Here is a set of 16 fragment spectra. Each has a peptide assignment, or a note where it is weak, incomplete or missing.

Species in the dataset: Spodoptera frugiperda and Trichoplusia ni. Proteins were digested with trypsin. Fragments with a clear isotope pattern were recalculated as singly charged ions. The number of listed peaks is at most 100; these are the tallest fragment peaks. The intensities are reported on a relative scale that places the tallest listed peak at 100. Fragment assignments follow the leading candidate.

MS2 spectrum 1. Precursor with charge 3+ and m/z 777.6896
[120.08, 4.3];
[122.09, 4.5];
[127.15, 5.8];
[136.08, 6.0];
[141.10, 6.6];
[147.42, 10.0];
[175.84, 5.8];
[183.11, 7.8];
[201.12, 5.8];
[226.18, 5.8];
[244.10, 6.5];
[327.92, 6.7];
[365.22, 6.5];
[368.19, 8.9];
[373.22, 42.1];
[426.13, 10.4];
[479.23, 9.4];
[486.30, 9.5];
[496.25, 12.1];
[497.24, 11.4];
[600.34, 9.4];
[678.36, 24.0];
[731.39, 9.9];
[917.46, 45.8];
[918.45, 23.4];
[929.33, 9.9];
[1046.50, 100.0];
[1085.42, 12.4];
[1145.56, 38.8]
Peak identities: 373.22 y3 +PTR | 486.30 y4 +I | 600.34 y5 +N | 731.39 y6 +M | 917.46 y8 +GE | 1046.50 y9 +E | 1145.56 y10 +V | 426.13 b3 +YDM(+15.99) | 929.33 b8 | 1085.42 b10 +VG | 497.24 internal PAGDVG | 136.08 imm(Y)
Peptide: YDM(+15.99)YPAGDVGVVEGEMNIPTR at M+2
ID confidence: almost certain, 98%
Modified residues: oxidation on M3
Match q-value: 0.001

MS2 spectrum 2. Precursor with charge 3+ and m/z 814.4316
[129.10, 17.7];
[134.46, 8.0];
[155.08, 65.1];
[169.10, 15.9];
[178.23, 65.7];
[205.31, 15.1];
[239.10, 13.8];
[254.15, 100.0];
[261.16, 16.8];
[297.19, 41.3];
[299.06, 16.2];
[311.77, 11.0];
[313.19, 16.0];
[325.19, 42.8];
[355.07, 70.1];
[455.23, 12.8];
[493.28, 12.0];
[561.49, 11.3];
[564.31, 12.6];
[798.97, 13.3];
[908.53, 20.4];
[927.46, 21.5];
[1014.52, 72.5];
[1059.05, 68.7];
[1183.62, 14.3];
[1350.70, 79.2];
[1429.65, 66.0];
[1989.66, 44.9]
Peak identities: 261.16 y2 +NK | 1014.52 y11 | 1350.70 y15 | 1059.05 y23^2 | 155.08 b2 +PG | 254.15 b3 +V | 325.19 b4 +A | 493.28 b6 +PA | 564.31 b7 +A | 129.10 y1-H2O | 297.19 a4 | 169.10 internal AP | 313.19 internal PSK
Peptide: PGVAPAASQPSKPAPAPAAGDAASLNK
ID confidence: highly likely, 90%
Modified residues: none
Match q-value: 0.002

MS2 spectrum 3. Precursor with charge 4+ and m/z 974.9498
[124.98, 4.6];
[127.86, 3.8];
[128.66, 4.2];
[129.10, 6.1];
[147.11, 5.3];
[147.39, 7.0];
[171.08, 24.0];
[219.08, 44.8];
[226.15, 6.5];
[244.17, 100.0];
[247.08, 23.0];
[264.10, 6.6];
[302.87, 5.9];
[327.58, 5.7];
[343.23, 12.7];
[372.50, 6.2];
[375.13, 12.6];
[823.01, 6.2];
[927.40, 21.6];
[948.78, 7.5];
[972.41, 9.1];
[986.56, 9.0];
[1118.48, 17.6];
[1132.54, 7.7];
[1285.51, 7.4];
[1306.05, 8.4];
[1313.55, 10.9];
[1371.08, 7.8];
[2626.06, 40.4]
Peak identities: 147.11 y1 +K | 244.17 y2 +P | 343.23 y3 +V | 986.56 y9 | 247.08 b2 +DM | 375.13 b3 +Q | 927.40 b9 | 2626.06 b25 | 1313.55 b25^2 | 129.10 y1-H2O | 226.15 y2-H2O | 219.08 a2
Peptide: DMQQGGGPRPPPYDDNYAGHDQGN(+0.98)GLATNSTEVLVPK
ID confidence: about even, 45%
Next best: DMQQGGGPRPPPYDDN(+0.98)YAGHDQGNGLATNSTEVLVPK, less likely, 10%

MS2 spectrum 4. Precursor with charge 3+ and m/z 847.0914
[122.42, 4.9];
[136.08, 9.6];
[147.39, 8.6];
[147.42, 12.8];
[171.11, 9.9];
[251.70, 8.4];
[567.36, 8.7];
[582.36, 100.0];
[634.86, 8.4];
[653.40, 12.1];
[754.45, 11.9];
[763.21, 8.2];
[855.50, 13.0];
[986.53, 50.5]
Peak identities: 582.36 y6 | 653.40 y7 +A | 754.45 y8 +T | 855.50 y9 +T | 986.53 y10 +M | 171.11 b2 +AV | 136.08 imm(Y)
Peptide: AVYSQTELMNTNTVMTTAPPAAVK at M+1
ID confidence: highly likely, 90%
Modified residues: none
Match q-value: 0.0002

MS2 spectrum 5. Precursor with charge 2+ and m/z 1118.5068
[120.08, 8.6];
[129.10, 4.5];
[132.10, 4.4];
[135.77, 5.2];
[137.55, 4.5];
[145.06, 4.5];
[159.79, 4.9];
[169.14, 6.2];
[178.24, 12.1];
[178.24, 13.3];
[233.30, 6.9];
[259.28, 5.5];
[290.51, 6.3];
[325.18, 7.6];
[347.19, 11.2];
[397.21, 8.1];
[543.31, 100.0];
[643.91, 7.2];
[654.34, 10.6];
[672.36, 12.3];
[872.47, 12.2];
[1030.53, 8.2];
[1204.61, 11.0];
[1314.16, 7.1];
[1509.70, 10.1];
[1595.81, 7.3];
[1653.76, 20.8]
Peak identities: 347.19 y3 +AEK | 543.31 y5 +PV | 672.36 y6 +E | 872.47 y8 +SI | 1030.53 y10 +SA | 1204.61 y12 +SS | 1509.70 y15 +SSM | 1653.76 y17 +GS | 129.10 y1-H2O | 654.34 y6-H2O | 145.06 internal GS | 397.21 internal EPVA | 120.08 imm(F)
Peptide: SFGSGFGSSSMSSSASIEPVAEK
ID confidence: highly likely, 90%
Modified residues: none
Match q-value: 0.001

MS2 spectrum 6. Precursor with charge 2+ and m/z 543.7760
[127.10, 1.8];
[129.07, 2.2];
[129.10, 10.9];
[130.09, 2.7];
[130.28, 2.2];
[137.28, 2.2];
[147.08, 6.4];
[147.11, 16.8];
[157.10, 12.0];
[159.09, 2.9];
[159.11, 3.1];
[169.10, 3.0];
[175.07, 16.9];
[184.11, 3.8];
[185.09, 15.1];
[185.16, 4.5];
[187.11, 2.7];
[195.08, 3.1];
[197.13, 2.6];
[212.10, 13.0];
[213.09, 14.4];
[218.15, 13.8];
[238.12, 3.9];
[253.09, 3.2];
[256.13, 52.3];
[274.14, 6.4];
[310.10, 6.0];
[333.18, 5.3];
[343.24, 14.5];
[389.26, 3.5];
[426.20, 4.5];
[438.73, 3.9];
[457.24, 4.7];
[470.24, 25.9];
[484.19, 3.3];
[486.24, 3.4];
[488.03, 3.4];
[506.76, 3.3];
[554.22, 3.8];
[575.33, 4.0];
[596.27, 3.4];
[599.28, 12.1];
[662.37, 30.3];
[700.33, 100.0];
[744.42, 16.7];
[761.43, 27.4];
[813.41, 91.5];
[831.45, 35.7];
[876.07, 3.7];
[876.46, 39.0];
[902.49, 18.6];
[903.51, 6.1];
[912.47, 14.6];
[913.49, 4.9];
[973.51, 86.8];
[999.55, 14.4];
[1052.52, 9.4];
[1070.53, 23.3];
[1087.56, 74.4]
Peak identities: 147.11 y1 +K | 218.15 y2 +A | 333.18 y3 +D | 470.24 y4 +H | 599.28 y5 +E | 700.33 y6 +T | 813.41 y7 +I | 912.47 y8 +V | 175.07 b2 +SS | 274.14 b3 +V | 129.10 y1-H2O | 130.09 y1-NH3 | 256.13 b3-H2O | 426.20 b8-H2O^2 | 147.08 a2
Peptide: SSVITEHDAK
ID confidence: almost certain, 99%
Modified residues: none
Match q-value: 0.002

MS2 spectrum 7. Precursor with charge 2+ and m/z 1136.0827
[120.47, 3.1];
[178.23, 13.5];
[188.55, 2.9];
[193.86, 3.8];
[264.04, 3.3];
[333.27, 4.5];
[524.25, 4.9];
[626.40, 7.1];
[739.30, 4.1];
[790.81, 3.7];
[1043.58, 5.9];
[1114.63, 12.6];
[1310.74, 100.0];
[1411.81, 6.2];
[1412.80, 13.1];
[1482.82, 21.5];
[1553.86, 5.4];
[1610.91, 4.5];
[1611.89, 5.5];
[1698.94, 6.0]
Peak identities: 626.40 y6 | 1043.58 y11 | 1114.63 y12 +A | 1310.74 y14 +PV | 1411.81 y15 +T | 1482.82 y16 +A | 1553.86 y17 +A | 1610.91 y18 +G
Peptide: SVTN(+0.98)GNSGAATPVASATASPLLAGR
ID confidence: more likely than not, 75%
Next best: SVTNGN(+0.98)SGAATPVASATASPLLAGR, less likely, 15%

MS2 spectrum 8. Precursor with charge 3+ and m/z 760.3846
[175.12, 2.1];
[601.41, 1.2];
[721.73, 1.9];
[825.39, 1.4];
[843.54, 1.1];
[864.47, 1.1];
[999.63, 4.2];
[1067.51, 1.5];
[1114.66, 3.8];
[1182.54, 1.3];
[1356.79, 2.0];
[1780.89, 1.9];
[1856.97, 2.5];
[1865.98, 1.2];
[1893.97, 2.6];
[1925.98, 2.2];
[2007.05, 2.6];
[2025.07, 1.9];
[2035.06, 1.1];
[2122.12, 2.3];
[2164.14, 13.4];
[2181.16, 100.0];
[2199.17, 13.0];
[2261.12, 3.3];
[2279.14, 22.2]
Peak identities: 175.12 y1 +R | 601.41 y5 | 843.54 y7 +LE | 999.63 y8 +R | 1114.66 y9 +D | 1356.79 y11 +IE | 864.47 y14^2 +NQE | 1856.97 y15 +E | 1925.98 y16-H3PO4 | 2025.07 y17-H3PO4 | 825.39 b7-H3PO4 | 1067.51 b9-H3PO4 | 1182.54 b10-H3PO4 | 1780.89 b15-H3PO4 | 1893.97 b16-H3PO4 | 2007.05 b17-H3PO4 | 2279.14 p
Peptide: RVS(+79.97)ENQEIEDRLESLILR
ID confidence: highly likely, 95%
Modified residues: phosphorylation on S3
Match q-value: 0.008

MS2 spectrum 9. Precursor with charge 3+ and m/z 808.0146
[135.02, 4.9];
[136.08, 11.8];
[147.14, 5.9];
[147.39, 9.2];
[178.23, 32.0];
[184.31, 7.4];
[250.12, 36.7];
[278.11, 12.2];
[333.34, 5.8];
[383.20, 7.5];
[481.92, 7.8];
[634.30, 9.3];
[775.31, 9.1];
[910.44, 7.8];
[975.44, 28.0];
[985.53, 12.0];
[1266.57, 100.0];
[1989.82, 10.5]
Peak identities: 775.31 y5 | 975.44 y7 +SI | 1266.57 y10 +PGH | 278.11 b2 +NY | 250.12 a2 | 136.08 imm(Y)
Peptide: NYDAM(+15.99)IDSGATPGHSIYYNC(+57.02)R at M+1
ID confidence: about even, 60%

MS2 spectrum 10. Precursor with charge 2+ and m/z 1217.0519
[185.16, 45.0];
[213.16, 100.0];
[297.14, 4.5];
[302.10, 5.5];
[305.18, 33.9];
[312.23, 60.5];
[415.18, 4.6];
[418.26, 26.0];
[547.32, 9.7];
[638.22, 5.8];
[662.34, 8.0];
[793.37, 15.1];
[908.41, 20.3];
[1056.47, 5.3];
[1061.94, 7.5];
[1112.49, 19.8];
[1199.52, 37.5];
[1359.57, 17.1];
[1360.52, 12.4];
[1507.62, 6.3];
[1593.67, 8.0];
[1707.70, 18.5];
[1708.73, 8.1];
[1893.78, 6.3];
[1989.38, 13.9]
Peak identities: 305.18 y3 +GTK | 418.26 y4 +I | 547.32 y5 +E | 662.34 y6 +D | 793.37 y7 +M | 908.41 y8 +D | 1112.49 y10 +GF | 1199.52 y11 +S | 1359.57 y12 +C(+57.02) | 1593.67 y14 +SF | 1707.70 y16 +GG | 1893.78 y18 +GE | 213.16 b2 +VL | 312.23 b3 +V | 185.16 a2 | 302.10 internal N(+0.98)GE | 415.18 internal IN(+0.98)GE
Peptide: VLVIN(+0.98)GEGGSFC(+57.02)SGFDMDEIGTK
ID confidence: highly likely, 90%
Modified residues: deamidation on N5 and carbamidomethylation on C12

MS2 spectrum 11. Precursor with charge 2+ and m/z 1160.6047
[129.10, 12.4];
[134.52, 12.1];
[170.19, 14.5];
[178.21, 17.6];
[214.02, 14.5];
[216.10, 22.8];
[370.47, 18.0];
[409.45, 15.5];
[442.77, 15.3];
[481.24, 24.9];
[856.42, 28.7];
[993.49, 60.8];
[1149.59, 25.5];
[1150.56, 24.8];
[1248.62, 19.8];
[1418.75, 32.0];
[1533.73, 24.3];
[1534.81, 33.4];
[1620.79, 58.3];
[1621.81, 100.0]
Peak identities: 481.24 y4 | 856.42 y7 +FID | 993.49 y8 +H | 1149.59 y10 +GV | 1248.62 y11 +V | 1418.75 y13 +GL | 1620.79 y15 +SN(+0.98) | 129.10 y1-H2O | 216.10 internal NT
Peptide: VINTASLSN(+0.98)GLVGVHFIDYGNK at M+1
ID confidence: highly likely, 90%
Modified residues: deamidation on N9

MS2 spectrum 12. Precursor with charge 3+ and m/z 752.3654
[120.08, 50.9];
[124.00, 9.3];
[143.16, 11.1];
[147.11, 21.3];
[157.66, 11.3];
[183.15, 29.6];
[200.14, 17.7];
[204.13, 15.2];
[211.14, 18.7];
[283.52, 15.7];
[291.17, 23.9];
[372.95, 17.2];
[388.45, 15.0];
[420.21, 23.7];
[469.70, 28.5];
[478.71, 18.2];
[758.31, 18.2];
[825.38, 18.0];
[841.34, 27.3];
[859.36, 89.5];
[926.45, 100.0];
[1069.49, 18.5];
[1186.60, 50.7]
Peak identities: 147.11 y1 +K | 204.13 y2 +G | 291.17 y3 +S | 420.21 y4 +E | 926.45 y8 | 1186.60 y10 +FL | 758.31 b8 | 859.36 b9 +T | 478.71 b10^2 +P | 1069.49 b11 +L | 841.34 b9-H2O | 469.70 b10-H2O^2 | 183.15 internal PL-CO | 211.14 internal PL | 120.08 imm(F)
Peptide: ERDGGDAGTPLFLTEYIESGK
ID confidence: highly likely, 90%
Modified residues: none
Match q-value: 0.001

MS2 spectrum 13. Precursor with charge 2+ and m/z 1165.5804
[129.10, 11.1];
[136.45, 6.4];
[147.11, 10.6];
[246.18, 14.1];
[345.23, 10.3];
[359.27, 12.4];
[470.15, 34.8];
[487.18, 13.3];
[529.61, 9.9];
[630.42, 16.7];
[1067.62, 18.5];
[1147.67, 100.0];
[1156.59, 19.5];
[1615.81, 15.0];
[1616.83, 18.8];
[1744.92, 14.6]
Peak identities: 147.11 y1 +K | 246.18 y2 +V | 359.27 y3 +L | 630.42 y6 +TGI | 1615.81 y16 | 487.18 b4 | 129.10 y1-H2O | 470.15 b4-NH3 | 1156.59 p-NH3^2
Peptide: QENDVKADVEDGNAVDTGILVK at M+1
ID confidence: highly likely, 90%
Modified residues: none
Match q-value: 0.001

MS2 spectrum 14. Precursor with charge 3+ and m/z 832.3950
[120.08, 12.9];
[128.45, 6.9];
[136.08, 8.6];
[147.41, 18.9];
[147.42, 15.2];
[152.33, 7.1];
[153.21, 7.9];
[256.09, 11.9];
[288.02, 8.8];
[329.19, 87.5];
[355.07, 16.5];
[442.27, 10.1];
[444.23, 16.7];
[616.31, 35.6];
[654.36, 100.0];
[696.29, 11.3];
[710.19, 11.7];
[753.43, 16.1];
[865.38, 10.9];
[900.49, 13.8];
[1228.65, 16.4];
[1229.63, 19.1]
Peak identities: 329.19 y3 +GPR | 444.23 y4 +N(+0.98) | 654.36 y6 +PL | 753.43 y7 +V | 900.49 y8 +F | 1228.65 y12 | 256.09 b3-H2O | 120.08 imm(F)
Peptide: DSAENLFTSTSNPGSSFVPLN(+0.98)GPR
ID confidence: highly likely, 90%
Modified residues: deamidation on N21
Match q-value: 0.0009

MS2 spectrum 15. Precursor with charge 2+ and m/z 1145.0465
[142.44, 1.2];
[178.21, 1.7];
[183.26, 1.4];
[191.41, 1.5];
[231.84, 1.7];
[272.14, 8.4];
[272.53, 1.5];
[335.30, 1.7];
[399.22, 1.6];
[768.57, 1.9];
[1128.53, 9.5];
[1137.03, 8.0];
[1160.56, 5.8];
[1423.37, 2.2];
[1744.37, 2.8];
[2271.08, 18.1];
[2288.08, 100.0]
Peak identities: 399.22 y3 +HSR | 1128.53 y10 | 272.14 b2 +RD | 1160.56 b10 | 2288.08 p
Peptide: RDPTSVELFDLAQSNSEHSR at M+1
ID confidence: about even, 60%

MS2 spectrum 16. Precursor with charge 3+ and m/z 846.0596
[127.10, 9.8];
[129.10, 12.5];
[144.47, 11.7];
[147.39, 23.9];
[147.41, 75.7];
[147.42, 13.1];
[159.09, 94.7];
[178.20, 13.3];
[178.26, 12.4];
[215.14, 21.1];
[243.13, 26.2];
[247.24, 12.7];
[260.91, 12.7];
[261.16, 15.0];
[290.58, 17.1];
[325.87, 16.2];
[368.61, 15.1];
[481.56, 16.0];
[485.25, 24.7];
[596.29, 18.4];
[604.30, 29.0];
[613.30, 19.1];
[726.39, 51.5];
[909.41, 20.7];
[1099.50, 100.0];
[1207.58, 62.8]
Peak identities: 261.16 y2 +NK | 485.25 y4 +SH | 613.30 y5 +Q | 726.39 y6 +I | 1099.50 y9 +DEE | 129.10 y1-H2O | 215.14 internal EI-CO | 243.13 internal EI | 159.09 imm(W)
Peptide: LDWSTYKQDEGIDEEIQSHNK at M+1
ID confidence: highly likely, 90%
Modified residues: none
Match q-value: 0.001